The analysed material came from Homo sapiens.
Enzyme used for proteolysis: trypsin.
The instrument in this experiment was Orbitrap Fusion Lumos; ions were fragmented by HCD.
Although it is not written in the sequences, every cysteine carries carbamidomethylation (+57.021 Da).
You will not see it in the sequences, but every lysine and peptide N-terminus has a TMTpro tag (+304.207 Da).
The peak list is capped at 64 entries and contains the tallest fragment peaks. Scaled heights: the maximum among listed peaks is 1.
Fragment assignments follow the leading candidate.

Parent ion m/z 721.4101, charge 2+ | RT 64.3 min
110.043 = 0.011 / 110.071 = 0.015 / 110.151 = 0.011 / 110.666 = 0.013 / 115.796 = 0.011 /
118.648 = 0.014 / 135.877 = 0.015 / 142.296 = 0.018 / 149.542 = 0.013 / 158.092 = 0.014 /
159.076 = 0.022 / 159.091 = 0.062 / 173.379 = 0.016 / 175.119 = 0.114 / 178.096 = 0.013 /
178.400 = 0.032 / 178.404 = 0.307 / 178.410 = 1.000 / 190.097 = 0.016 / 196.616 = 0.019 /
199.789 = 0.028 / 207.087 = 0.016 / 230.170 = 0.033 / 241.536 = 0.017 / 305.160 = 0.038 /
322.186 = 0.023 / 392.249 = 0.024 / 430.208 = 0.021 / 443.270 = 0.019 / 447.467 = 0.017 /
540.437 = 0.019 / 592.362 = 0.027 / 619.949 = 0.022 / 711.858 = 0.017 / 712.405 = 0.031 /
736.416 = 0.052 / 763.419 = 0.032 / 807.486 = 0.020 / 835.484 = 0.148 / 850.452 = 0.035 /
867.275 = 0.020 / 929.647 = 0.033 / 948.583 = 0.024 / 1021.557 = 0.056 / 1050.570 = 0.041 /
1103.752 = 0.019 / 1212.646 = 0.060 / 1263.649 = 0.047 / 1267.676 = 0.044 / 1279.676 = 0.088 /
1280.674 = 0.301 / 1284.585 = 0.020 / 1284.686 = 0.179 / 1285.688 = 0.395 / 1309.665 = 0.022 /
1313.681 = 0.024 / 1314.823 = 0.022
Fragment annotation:
y1 175.12
y2 322.19
y6 763.42
y7 850.45
y9 1050.57
b1 392.25
b3 592.36
b5 736.42
b6 835.48
b7 1021.56
b9 1267.68
y1-NH3 158.09
y2-NH3 305.16
a6 807.49
p-H2O++ 712.41
imm(W) 159.09
Peptide: SSISGVWVFR (confidence 99%)
Calculated monoisotopic mass: 1440.8050 Da
Share of listed intensity explained: 20%
Bond coverage: 8 of 9